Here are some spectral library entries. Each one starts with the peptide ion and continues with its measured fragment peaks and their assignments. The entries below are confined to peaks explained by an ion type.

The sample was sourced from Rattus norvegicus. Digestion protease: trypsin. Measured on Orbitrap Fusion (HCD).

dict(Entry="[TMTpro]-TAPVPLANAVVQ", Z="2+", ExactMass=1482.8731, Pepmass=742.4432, peaks=[(673.420, 100, "b4"), (396.224, 26, "int PLAN"), (147.076, 26, "y1"), (477.299, 24, "b2"), (246.145, 21, "y2"), (467.261, 20, "int PLANA"), (282.181, 17, "int PLA"), (645.425, 16, "a4"), (406.262, 10, "b1"), (305.214, 7, "intact tag"), (574.352, 6, "b3"), (257.124, 5, "int ANA"), (883.557, 5, "b6"), (285.156, 5, "int NAV"), (954.594, 3, "b7"), (229.118, 3, "y2-NH3"), (459.289, 3, "b2-H2O"), (449.305, 2, "a2"), (1068.636, 1, "b8"), (556.342, 1, "b3-H2O")])
Estimated probability: 99%

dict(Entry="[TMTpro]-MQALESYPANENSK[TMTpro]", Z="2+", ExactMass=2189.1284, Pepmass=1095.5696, peaks=[(1063.569, 100, "y7"), (564.313, 75, "b2"), (635.350, 72, "b3"), (877.476, 59, "b5"), (436.255, 57, "b1"), (964.508, 45, "b6"), (451.320, 44, "y1"), (748.434, 44, "b4"), (305.214, 37, "intact tag"), (538.352, 33, "y2"), (1109.562, 33, "b7-H2O"), (946.497, 27, "b6-H2O"), (652.395, 24, "y3"), (1099.577, 22, "a7"), (408.260, 22, "a1"), (1127.573, 21, "b7"), (895.480, 16, "y5"), (781.438, 15, "y4"), (607.354, 15, "a3"), (1313.667, 15, "y9"), (1226.631, 14, "y8"), (720.439, 11, "a4"), (1087.057, 11, "parent-NH3²⁺"), (536.319, 10, "a2"), (412.182, 9, "int PANE"), (1045.558, 7, "y7-H2O"), (764.410, 6, "y4-NH3"), (936.510, 6, "a6"), (1046.547, 6, "y7-NH3"), (849.482, 5, "a5"), (1538.746, 4, "b11"), (313.187, 4, "int QAL")])
Estimated probability: 99%